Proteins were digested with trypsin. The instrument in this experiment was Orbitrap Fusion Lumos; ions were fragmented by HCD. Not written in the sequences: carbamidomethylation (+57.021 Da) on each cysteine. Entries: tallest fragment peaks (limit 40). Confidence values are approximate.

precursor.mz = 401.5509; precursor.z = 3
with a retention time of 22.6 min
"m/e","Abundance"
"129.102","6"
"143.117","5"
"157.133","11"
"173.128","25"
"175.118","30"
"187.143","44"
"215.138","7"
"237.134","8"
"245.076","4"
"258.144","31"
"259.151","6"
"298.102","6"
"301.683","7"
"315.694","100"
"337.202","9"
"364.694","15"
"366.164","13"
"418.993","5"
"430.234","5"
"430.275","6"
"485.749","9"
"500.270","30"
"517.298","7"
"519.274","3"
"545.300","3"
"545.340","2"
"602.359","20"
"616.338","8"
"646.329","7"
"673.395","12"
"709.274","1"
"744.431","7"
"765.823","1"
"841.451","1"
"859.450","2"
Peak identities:
  175.118 y1
  545.340 y4
  602.359 y5
  301.683 y5(2+)
  673.395 y6
  337.202 y6(2+)
  744.431 y7
  430.234 y8(2+)
  215.138 b2
  841.451 y8-18
  485.749 y9-18(2+)
  187.143 a2
Rank 1: TLEDAAGELKR [secure]
Chemical formula: C50H87N15O19 | Backbone bonds with an ion: 7 of 10 | Residues whose order the peaks leave open: T1-L2, E8-K10